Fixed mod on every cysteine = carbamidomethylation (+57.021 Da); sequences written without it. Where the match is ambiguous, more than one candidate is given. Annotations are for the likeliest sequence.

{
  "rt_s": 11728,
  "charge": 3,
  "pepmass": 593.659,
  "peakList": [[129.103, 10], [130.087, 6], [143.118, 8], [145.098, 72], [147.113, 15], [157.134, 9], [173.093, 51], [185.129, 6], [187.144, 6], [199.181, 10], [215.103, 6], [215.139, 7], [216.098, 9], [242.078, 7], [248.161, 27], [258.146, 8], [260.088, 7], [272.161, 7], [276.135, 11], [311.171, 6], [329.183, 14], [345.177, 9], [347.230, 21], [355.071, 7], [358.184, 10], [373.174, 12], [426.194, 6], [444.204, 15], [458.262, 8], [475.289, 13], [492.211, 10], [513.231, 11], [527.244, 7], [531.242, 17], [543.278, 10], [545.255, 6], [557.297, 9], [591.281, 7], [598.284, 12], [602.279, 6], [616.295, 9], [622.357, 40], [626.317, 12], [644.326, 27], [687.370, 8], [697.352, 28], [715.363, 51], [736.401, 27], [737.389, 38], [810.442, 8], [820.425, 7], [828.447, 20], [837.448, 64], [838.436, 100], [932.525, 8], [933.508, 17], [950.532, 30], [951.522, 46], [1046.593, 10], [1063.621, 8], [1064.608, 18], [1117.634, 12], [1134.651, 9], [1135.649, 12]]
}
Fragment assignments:
- 147.113: y1
- 248.161: y2
- 347.230: y3
- 475.289: y4
- 622.357: y5
- 737.389: y6
- 838.436: y7
- 951.522: y8
- 1064.608: y9
- 1135.649: y10
- 173.093: b2
- 272.161: b3
- 531.242: b6
- 644.326: b7
- 715.363: b8
- 828.447: b9
- 129.103: y1-H2O
- 130.087: y1-NH3
- 458.262: y4-NH3
- 820.425: y7-H2O
- 933.508: y8-H2O
- 1046.593: y9-H2O
- 1117.634: y10-H2O
- 513.231: b6-H2O
- 626.317: b7-H2O
- 697.352: b8-H2O
- 810.442: b9-H2O
- 145.098: a2
- 687.370: a8
- 157.134: internal IA-CO
- 185.129: internal IA
- 187.144: internal LT-CO
- 215.103: internal VD
- 215.139: internal LT
- 242.078: internal DSG-H2O
- 258.146: internal SGI
- 260.088: internal DSG
- 276.135: internal FQ
- 311.171: internal QVT-H2O
- 329.183: internal QVT
- 373.174: internal AVDS
- 492.211: internal TN[+0.9840]FQ
Likeliest peptide: TAVDSGIALLTN[+0.9840]FQVTK [0.55]; else TAVDSGIALLTNFQVTK via the M+1 peak [0.40]
A deamidated peptide is hard to tell from a heavier isotope of the unmodified one.
Taxon: Mus musculus

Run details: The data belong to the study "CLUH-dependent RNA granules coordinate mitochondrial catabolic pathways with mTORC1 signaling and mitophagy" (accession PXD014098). Species sampled: Mus musculus. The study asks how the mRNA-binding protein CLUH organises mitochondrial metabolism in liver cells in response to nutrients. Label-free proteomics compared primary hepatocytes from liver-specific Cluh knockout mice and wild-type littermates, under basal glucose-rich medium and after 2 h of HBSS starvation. Recorded for this sample: material: primary hepatocytes; genotype: liver-specific Cluh knockout. Digest: trypsin. The instrument in this experiment was Q Exactive; ions were fragmented by HCD.